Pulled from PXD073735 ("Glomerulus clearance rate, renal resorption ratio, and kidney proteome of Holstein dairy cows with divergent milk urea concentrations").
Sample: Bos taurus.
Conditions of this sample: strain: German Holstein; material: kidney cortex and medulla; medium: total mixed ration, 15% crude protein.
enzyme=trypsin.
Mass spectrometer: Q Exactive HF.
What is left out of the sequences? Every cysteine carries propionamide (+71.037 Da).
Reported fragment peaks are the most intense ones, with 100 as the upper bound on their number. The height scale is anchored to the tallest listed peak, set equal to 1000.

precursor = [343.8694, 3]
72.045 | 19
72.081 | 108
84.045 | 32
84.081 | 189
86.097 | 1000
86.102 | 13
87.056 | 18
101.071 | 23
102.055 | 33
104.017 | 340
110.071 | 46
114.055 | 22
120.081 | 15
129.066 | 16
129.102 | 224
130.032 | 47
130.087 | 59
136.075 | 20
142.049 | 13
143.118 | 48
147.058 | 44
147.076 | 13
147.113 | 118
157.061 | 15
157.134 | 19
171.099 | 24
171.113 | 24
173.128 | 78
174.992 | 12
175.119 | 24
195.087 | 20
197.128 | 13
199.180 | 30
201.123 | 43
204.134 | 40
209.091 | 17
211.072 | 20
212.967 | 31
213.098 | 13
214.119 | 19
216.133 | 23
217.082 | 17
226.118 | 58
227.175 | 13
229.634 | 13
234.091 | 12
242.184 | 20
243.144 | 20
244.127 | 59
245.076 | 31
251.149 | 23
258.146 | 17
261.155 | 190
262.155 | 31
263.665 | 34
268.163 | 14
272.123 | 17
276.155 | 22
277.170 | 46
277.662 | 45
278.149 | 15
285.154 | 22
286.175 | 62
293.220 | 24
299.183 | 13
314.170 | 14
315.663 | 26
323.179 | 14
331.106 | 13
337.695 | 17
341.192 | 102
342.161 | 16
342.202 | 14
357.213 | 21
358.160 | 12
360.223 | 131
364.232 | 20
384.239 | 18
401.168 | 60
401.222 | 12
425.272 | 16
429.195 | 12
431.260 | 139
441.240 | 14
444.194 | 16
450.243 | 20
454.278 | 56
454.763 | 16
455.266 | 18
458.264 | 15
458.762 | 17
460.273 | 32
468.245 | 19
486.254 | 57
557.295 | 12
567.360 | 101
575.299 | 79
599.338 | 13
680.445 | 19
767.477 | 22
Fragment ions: 86.097 (Imm-L/I); 129.102 (y1-18); 261.155 (y2); 84.081 (Imm-K-17); 431.260 (y4); 360.223 (y3); 147.113 (y1); 72.081 (Imm-V); 244.127 (y2-17); 130.087 (y1-17); 486.254 (b4); 143.118 (internal AV-28); 102.055 (Imm-E); 84.045 (Imm-E-18); 245.076 (internal DE); 171.113 (internal AV); 216.133 (y4^2); 285.154 (internal AVN); 357.213 (b3); 450.243 (y8-17^2); 243.144 (y2-18); 242.184 (b2); 214.119 (internal VN); 468.245 (b4-18); 87.056 (Imm-N); 217.082 (internal DE-28); 458.762 (y8^2); 314.170 (internal ELA); 599.338 (b5); 429.195 (internal DELA); 358.160 (internal DEL)
Assignment: LKDELAVNK - 99%
Mods: none
Molecular formula: C45H80N12O15
Calculated mass: 1028.5866 Da
Precursor mass error: -0.2 ppm
Explained intensity: 55%
Backbone bonds with an ion: 8 of 8
Protein match: B-cell receptor-associated protein (BCAP31, Q5E9F1)
Position in protein: 190-198
Organism: Bos taurus
Order not shown by the fragments: none
Likely co-fragmented peptide: CSSILIHGK (3+), giving 204.134 (y2); 341.192 (y3); 454.278 (y4); 567.360 (y5); 680.445 (y6); 767.477 (y7)